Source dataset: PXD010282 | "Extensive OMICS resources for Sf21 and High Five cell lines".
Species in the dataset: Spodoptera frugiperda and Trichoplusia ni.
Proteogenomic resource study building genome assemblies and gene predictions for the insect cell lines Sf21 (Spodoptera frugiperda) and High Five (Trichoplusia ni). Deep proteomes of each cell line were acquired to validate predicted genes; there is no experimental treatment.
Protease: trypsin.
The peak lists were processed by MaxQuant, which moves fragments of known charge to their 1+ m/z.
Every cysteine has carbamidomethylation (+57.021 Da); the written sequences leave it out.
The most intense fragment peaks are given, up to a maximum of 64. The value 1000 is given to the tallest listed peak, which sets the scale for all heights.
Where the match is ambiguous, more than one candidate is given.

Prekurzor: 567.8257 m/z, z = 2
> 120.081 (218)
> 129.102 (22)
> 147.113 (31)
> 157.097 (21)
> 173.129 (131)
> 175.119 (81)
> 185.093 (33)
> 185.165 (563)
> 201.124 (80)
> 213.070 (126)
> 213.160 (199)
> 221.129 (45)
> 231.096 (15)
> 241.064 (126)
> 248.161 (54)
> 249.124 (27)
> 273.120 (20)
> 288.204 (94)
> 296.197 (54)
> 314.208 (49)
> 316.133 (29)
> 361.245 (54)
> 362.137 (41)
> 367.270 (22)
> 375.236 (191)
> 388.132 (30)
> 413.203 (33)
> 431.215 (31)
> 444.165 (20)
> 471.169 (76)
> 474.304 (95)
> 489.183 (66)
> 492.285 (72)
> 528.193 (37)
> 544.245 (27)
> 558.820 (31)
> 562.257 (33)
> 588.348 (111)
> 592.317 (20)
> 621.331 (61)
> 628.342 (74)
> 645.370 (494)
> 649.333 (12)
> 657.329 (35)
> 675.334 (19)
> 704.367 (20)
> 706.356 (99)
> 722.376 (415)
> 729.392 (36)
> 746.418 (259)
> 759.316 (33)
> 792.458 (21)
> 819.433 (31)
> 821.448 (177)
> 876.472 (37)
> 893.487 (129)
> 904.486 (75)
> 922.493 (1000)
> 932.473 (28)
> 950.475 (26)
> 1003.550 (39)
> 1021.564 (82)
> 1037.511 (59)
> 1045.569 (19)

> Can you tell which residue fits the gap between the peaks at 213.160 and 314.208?
A difference of 101.048 is observed; it matches threonine (T), residue mass 101.048.

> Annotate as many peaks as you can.
147.113 [y(1)+ +K], 248.161 [y(2)+ +T], 361.245 [y(3)+ +L], 492.285 [y(4)+ +M], 621.331 [y(5)+ +E], 722.376 [y(6)+ +T], 821.448 [y(7)+ +V], 922.493 [y(8)+ +T], 1021.564 [y(9)+ +V], 213.160 [b(2)+ +LV], 314.208 [b(3)+ +T], 129.102 [y(1)-H2O+], 704.367 [y(6)-H2O+], 904.486 [y(8)-H2O+], 1003.550 [y(9)-H2O+], 296.197 [b(3)-H2O+], 185.165 [a(2)+], 558.820 [parent-H2O++], 173.129 [int. VT-CO], 201.124 [int. VT], 231.096 [int. TE], 362.137 [int. TEM], 431.215 [int. TVTE]

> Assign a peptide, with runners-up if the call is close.
LVTVTEMLTK - confident, 99%

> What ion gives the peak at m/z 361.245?
m/z 361.245 is labelled y(3)+, which refers to the last 3 residues (LTK), charge 1+.

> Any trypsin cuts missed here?
None present.

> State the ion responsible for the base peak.
m/z 922.493 corresponds to y(8)+, i.e. the last 8 residues (TVTEMLTK), charge 1+.